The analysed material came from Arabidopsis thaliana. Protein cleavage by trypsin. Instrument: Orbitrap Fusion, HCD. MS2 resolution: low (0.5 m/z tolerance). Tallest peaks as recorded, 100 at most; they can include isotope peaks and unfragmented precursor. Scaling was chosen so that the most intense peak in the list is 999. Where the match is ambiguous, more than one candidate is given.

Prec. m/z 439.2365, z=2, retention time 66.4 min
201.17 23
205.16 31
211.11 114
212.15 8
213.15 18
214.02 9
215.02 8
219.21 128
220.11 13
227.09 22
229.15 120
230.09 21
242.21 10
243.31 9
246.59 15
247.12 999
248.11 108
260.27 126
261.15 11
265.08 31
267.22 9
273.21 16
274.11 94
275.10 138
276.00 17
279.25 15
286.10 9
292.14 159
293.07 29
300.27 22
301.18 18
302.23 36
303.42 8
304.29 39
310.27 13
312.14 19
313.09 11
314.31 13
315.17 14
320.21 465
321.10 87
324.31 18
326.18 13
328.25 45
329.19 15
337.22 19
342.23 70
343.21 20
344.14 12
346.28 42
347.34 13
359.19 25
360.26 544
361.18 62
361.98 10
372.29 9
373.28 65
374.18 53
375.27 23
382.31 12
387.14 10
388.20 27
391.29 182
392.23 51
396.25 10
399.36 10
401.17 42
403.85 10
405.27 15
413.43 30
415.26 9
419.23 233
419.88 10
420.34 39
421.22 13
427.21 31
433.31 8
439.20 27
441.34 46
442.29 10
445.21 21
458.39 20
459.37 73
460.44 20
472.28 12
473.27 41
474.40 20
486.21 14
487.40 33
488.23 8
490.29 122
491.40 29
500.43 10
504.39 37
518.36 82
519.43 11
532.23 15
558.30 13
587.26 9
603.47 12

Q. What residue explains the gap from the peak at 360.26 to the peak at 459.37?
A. Subtraction gives 99.11, which matches the residue mass of valine (V) (99.07).

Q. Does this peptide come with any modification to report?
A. Negative.

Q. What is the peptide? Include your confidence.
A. GFDVVIID
Probability correct: 95%

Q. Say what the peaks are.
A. 205.16 b2, 229.15 y2-H2O, 247.12 y2, 292.14 a3, 302.23 b3-H2O, 320.21 b3, 342.23 y3-H2O, 360.26 y3, 361.18 y3 iso1, 391.29 a4, 401.17 b4-H2O, 419.23 b4, 441.34 y4-H2O, 442.29 y4-H2O iso1, 459.37 y4, 460.44 y4 iso1, 490.29 a5, 518.36 b5, 519.43 b5 iso1

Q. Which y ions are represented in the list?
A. y2, y3 and y4.

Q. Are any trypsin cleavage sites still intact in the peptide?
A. No missed cleavages.

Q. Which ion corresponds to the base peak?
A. What appears at m/z 247.12 is y2, namely the last 2 residues (ID), charge 1+.

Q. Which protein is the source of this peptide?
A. Probable helicase MAGATAMA 3 (MAA3, B6SFA4), residues 483 to 490 (not unique: other genes encoding it, 3).